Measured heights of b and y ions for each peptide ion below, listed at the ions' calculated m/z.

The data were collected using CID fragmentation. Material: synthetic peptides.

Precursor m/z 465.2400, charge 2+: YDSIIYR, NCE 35
175.119 (0.04) (y1) | 279.098 (0.67) (b2) |
338.182 (0.21) (y2) | 366.130 (0.13) (b3) |
383.708 (0.02) (y6^2+) | 451.266 (0.77) (y3) |
479.214 (0.07) (b4) | 564.350 (0.17) (y4) |
592.298 (0.07) (b5) | 651.382 (1.00) (y5) |
755.361 (0.02) (b6) | 766.409 (0.09) (y6)

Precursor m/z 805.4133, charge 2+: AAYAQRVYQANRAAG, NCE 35
306.145 (0.10) (b3) | 374.215 (0.08) (y4) |
377.182 (0.08) (b4) | 425.712 (0.02) (y8^2+) |
462.240 (0.02) (b8^2+) | 488.258 (0.15) (y5) |
505.241 (0.05) (b5) | 526.270 (0.04) (b9^2+) |
553.297 (0.07) (y10^2+) | 559.295 (0.31) (y6) |
561.788 (0.03) (b10^2+) | 617.326 (0.16) (y11^2+) |
618.810 (0.06) (b11^2+) | 652.845 (0.18) (y12^2+) |
661.342 (0.33) (b6) | 687.353 (0.30) (y7) |
696.860 (1.00) (b12^2+) | 732.379 (0.33) (b13^2+) |
734.376 (0.13) (y13^2+) | 760.410 (0.27) (b7) |
767.897 (0.32) (b14^2+) | 769.895 (0.09) (y14^2+) |
850.417 (0.73) (y8) | 923.473 (0.40) (b8) |
949.485 (0.68) (y9) | 1051.532 (0.48) (b9) |
1105.586 (0.06) (y10) | 1122.569 (0.31) (b10) |
1233.645 (0.02) (y11) | 1236.612 (0.20) (b11)

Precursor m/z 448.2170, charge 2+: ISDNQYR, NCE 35
175.119 (0.09) (y1) | 201.123 (0.32) (b2) |
316.150 (0.05) (b3) | 338.182 (0.23) (y2) |
348.159 (0.17) (y5^2+) | 391.675 (0.12) (y6^2+) |
430.193 (0.28) (b4) | 466.241 (0.09) (y3) |
558.252 (0.08) (b5) | 580.284 (0.23) (y4) |
695.311 (1.00) (y5) | 721.315 (0.04) (b6) |
782.343 (0.73) (y6)

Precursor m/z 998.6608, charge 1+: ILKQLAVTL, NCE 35
483.329 (0.06) (b4) | 596.413 (0.09) (b5) |
644.398 (0.03) (y6) | 667.450 (0.21) (b6) |
766.519 (1.00) (b7) | 772.493 (0.09) (y7) |
867.566 (0.48) (b8) | 885.577 (0.03) (y8)

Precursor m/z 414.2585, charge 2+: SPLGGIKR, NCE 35
175.119 (0.22) (y1) | 185.092 (0.18) (b2) |
237.163 (0.01) (y4^2+) | 265.674 (0.05) (y5^2+) |
298.176 (0.17) (b3) | 303.214 (0.06) (y2) |
322.216 (0.54) (y6^2+) | 327.203 (0.03) (b7^2+) |
355.198 (0.08) (b4) | 370.742 (0.52) (y7^2+) |
473.319 (0.20) (y4) | 525.303 (0.08) (b6) |
530.341 (1.00) (y5) | 643.425 (0.41) (y6) |
653.398 (0.08) (b7) | 740.478 (0.01) (y7)

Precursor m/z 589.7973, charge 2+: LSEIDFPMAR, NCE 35
175.119 (0.01) (y1) | 201.123 (0.07) (b2) |
246.156 (0.03) (y2) | 330.166 (0.25) (b3) |
377.197 (0.04) (y3) | 425.218 (0.06) (y7^2+) |
443.250 (0.24) (b4) | 474.249 (0.94) (y4) |
489.739 (0.12) (y8^2+) | 533.255 (0.11) (y9^2+) |
558.277 (0.30) (b5) | 621.318 (0.50) (y5) |
705.345 (0.23) (b6) | 736.345 (1.00) (y6) |
802.398 (0.01) (b7) | 849.429 (0.42) (y7) |
933.439 (0.01) (b8) | 978.471 (0.22) (y8) |
1004.476 (0.05) (b9) | 1065.503 (0.07) (y9)

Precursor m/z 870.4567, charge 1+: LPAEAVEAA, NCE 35
282.181 (0.02) (b3) | 411.224 (0.08) (b4) |
482.261 (0.20) (b5) | 581.329 (0.50) (b6) |
589.283 (0.03) (y6) | 660.320 (0.01) (y7) |
710.372 (0.85) (b7) | 757.373 (0.04) (y8) |
781.409 (1.00) (b8)

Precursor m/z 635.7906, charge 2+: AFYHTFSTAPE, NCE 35
245.113 (0.62) (y2) | 316.150 (0.08) (y3) |
417.198 (0.02) (y4) | 504.230 (0.05) (y5) |
513.738 (0.02) (b9^2+) | 519.235 (0.02) (b4) |
562.264 (0.06) (b10^2+) | 600.272 (0.03) (y10^2+) |
620.283 (0.04) (b5) | 752.346 (0.01) (y7) |
767.351 (0.06) (b6) | 854.383 (0.04) (b7) |
955.431 (0.11) (b8) | 1026.468 (1.00) (b9) |
1052.468 (0.01) (y9)

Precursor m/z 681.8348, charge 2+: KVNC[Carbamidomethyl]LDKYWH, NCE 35
228.171 (0.02) (b2) | 342.156 (0.22) (y2) |
374.674 (0.02) (y5^2+) | 502.244 (0.06) (b4) |
505.219 (0.15) (y3) | 511.232 (0.12) (y7^2+) |
568.253 (0.26) (y8^2+) | 604.300 (0.17) (b9^2+) |
615.328 (0.13) (b5) | 617.787 (0.56) (y9^2+) |
633.314 (0.53) (y4) | 730.355 (0.58) (b6) |
748.341 (0.17) (y5) | 858.450 (0.23) (b7) |
861.425 (0.13) (y6) | 1021.514 (0.35) (b8) |
1135.499 (0.23) (y8) | 1207.593 (1.00) (b9) |
1234.567 (0.08) (y9)